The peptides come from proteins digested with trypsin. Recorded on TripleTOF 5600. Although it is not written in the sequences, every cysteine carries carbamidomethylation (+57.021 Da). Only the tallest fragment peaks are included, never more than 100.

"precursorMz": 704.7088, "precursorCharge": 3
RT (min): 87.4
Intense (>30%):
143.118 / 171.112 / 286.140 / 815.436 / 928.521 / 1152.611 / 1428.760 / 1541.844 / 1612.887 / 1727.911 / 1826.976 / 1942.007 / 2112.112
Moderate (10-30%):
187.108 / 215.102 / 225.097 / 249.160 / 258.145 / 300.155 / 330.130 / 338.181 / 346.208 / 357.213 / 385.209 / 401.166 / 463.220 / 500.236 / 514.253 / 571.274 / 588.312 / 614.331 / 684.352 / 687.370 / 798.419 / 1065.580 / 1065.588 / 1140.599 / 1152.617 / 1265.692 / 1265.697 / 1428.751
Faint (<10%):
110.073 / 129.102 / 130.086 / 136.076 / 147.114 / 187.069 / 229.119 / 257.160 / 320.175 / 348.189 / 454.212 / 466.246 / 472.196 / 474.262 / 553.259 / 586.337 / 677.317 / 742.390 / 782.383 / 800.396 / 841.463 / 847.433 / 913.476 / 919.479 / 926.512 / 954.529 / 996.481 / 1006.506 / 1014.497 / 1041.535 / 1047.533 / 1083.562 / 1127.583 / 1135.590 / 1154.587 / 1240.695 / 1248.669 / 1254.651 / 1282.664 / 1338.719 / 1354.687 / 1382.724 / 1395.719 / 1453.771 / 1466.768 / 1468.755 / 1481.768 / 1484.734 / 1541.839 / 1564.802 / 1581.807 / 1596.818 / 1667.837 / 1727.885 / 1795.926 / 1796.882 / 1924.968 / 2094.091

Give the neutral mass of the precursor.
2111.105 Da, found by subtracting 1.00728 from the m/z and multiplying the difference by 3.

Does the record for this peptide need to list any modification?
Nope.

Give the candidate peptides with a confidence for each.
GLDVDALYISHIQVNQAQK (0.99)

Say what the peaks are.
110.073 immonium H, 129.102 y1-H2O, 130.086 y1-NH3, 136.076 immonium Y, 143.118 a2, 147.114 y1, 171.112 b2, 187.069 DA internal, 187.108 DV-CO internal, 215.102 DV internal, 225.097 SH internal, 229.119 LD internal, 257.160 y2-H2O, 258.145 a3, 286.140 b3, 300.155 DAL internal, 330.130 DVD internal, 338.181 ISH internal, 346.208 y3, 348.189 ALY internal, 357.213 a4, 385.209 b4, 401.166 DVDA internal, 463.220 DALY internal, 474.262 y4, 500.236 b5, 553.259 b6-H2O, 571.274 b6, 588.312 y5, 684.352 b7, 687.370 y6, 798.419 y7-NH3, 815.436 y7, 919.479 b17++, 928.521 y8, 1047.533 b10, 1065.580 y9, 1135.590 y10-NH3, 1152.611 y10, 1248.669 y11-NH3, 1265.697 y11, 1428.760 y12, 1541.844 y13, 1612.887 y14, 1727.911 y15, 1826.976 y16, 1924.968 y17-NH3, 1942.007 y17, 2112.112 precursor

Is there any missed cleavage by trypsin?
No missed cleavages.